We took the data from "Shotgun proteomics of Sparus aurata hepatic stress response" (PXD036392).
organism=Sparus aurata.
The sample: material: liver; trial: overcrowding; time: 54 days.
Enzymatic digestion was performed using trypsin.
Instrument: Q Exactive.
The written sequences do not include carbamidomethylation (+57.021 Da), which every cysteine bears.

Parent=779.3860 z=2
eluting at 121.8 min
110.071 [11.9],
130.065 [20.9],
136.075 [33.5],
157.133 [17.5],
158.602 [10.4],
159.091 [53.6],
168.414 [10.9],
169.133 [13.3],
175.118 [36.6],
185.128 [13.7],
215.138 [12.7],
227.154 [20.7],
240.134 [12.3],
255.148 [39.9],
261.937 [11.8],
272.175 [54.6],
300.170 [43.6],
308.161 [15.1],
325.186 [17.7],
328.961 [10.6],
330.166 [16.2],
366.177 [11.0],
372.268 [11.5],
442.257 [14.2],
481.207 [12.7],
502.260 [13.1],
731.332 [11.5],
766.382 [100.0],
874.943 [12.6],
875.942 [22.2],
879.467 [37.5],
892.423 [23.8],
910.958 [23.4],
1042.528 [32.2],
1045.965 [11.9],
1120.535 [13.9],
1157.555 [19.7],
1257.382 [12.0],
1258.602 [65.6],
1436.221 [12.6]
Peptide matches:
#1 WLTDYLGTGQTFR 99%
Chemical formula: C72H104N18O21
Calculated mass: 1556.7623 Da
Matched intensity: 54%
Backbone bonds with an ion: 6 of 12
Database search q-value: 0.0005
Order taken from the database: W1-L2, G7-F12
Marked peaks: 136.08 is Y immonium, 159.09 is W immonium, 175.12 is y1, 215.14 is internal-LT, 272.18 is a2, 300.17 is b2, 330.17 is internal-LTD, 766.38 is y7, 879.47 is y8, 1042.53 is y9, 1157.56 is y10, 1258.60 is y11